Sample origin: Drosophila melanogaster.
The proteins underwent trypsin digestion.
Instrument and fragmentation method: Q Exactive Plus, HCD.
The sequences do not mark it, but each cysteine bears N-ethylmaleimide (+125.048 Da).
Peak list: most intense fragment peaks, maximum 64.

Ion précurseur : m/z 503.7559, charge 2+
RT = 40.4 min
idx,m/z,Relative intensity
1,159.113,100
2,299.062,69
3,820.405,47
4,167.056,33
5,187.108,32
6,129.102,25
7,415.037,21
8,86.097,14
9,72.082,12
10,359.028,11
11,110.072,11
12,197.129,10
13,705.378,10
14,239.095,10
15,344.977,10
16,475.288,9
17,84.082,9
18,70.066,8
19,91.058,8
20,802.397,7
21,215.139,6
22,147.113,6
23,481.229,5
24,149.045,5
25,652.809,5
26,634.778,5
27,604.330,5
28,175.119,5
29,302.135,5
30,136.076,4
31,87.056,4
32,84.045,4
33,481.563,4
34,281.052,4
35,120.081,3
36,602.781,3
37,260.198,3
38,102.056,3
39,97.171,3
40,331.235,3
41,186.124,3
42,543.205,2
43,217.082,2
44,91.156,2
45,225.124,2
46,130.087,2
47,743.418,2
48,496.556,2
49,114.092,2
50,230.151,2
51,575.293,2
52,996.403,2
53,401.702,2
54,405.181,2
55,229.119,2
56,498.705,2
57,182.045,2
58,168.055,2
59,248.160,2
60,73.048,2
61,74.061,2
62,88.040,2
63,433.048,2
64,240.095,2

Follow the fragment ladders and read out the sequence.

The precursor ion (m/z 503.7559, charge 2+) has a neutral mass of 1005.497 Da.

Take water plus a proton (19.018) as the start and read the y series from the C-terminus:
y1 147.113: +128.095 = K
y2 260.198: +113.085 = L/I
y3 331.235: +71.037 = A
y5 475.288: +144.053 = maybe G + S; order not shown
y6 604.330: +129.042 = E
y7 705.378: +101.048 = T
y8 820.405: +115.027 = D
From the final y ion to the full peptide (MH+): 186.10 = maybe S + V; order not shown

Reading from the N-terminal end, the b series starts at a proton (1.007):
b2 187.108: +186.101 = maybe S + V; order not shown
b3 302.135: +115.027 = D

What the steps support is <gap 186.101>DTE<gap 144.053>ALK; they leave the rest open. Mass does not tell L from I, so L stands for either.

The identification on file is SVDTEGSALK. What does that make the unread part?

The gap of 186.101 is SV, calculated 186.100.
The gap of 144.053 is GS, calculated 144.053.
Total: 1005.498 Da calculated, 1005.497 Da from the precursor.

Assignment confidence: 0.99
Explained peaks:
72.08,immonium V
74.06,immonium T
84.05,immonium E-H2O
84.08,immonium K-NH3
86.10,immonium L/I
88.04,immonium D
102.06,immonium E
129.10,y1-H2O
130.09,y1-NH3
147.11,y1
159.11,a2
187.11,b2
217.08,int DT
260.20,y2
302.14,b3
331.24,y3
401.70,y8-H2O²⁺
475.29,y5
604.33,y6
705.38,y7
802.40,y8-H2O
820.41,y8